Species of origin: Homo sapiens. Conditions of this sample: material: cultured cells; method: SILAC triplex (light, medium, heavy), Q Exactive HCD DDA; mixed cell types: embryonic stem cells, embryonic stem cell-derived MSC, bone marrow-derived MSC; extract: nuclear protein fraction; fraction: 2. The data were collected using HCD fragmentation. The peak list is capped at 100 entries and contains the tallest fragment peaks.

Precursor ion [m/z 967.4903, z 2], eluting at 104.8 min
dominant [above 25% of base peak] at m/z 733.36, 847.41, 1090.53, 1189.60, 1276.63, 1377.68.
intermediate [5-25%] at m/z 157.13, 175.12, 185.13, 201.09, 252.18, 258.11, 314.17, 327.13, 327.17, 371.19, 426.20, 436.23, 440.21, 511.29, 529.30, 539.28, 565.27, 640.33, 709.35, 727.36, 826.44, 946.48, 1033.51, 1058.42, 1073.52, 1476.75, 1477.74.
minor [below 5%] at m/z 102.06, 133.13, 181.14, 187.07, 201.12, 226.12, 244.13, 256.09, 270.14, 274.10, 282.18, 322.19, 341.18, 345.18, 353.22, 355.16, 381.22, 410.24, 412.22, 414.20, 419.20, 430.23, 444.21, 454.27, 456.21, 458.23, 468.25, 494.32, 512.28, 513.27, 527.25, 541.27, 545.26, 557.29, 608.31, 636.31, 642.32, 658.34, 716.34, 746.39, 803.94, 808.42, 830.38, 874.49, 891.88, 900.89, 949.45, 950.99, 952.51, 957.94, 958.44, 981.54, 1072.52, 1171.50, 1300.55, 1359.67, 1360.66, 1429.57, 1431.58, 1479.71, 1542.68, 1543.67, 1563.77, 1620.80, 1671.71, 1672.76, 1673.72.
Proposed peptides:
  LAEGSVTSVGSVNPAENFR, 0.99
Modified residues: none; Monoisotopic mass: 1932.9541 Da; Precursor error: +6.2 ppm; Neutral mass: 1932.966 Da
Annotation: 175.12: y1; 322.19: y2; 436.23: y3; 565.27: y4; 636.31: y5; 733.36: y6; 847.41: y7; 946.48: y8; 1033.51: y9; 1090.53: y10; 1189.60: y11; 1276.63: y12; 1377.68: y13; 1476.75: y14; 1563.77: y15; 1620.80: y16; 185.13: b2; 314.17: b3; 371.19: b4; 458.23: b5; 557.29: b6; 658.34: b7; 419.20: y3-NH3; 716.34: y6-NH3; 830.38: y7-NH3; 1072.52: y10-H2O; 1359.67: y13-H2O; 1360.66: y13-NH3; 440.21: b5-H2O; 539.28: b6-H2O; 640.33: b7-H2O; 727.36: b8-H2O; 157.13: a2; 430.23: a5; 529.30: a6; 187.07: int. EG; 201.09: int. AE; 201.12: int. VT; 226.12: int. GSV-H2O; 244.13: int. GSV; 256.09: int. EGS-H2O; 258.11: int. AEG; 274.10: int. EGS; 345.18: int. GSVT; 102.06: E immonium; 1477.74: y14 M+1